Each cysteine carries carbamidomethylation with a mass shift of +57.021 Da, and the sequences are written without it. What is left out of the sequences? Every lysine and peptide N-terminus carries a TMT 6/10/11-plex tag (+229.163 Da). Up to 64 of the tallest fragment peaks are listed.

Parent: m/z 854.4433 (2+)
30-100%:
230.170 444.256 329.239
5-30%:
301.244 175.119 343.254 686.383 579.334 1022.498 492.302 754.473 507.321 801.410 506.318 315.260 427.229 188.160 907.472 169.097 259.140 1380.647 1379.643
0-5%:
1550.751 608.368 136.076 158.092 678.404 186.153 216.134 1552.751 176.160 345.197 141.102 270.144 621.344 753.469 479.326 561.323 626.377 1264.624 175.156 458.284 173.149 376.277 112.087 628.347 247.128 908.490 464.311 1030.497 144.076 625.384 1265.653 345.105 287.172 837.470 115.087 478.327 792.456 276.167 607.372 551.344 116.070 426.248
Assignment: VYSVNDDLEPATR
Assignment confidence: 0.99
Mods: only the fixed ones; Precursor error: +2.5 ppm; Intensity explained: 70%; Bond coverage: 9 of 12; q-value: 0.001; Species: Mus musculus; Neutral mass: 1706.872 Da; Order not shown by the fragments: N5-D6, L8-E9, P10-A11
Fragment ions:
112.087: Imm-R-NH3
136.076: Imm-Y
141.102: internal PA-CO
158.092: y1-NH3
169.097: internal PA
175.119: y1
230.170: intact tag
259.140: y2-NH3
270.144: internal PAT
276.167: y2
301.244: a1
329.239: b1
345.105: internal NDD
426.248: y4-H2O
427.229: y4-NH3
444.256: y4
464.311: a2
492.302: b2
551.344: a3
561.323: b3-H2O
579.334: b3
678.404: b4
686.383: y6
801.410: y7
907.472: b6
1022.498: b7
1264.624: b9
1379.643: y12
1380.647: y12 13C

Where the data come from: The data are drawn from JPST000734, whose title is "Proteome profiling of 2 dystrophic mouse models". Taxon: Mus musculus. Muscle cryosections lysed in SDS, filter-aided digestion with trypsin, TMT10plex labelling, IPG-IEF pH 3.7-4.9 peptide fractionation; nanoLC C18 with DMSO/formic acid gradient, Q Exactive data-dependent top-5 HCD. Sample conditions: strain: C57BL/6 background; material: tibialis anterior muscle; health: mixed: healthy and Duchenne muscular dystrophy models; time: 80 weeks of age; multiplexed genotypes: wild type, mdx, mdx52 (3 mice each); fraction: IEF fraction 21. Digestion enzyme: trypsin. Instrument used: Q Exactive. Fragmentation used: HCD.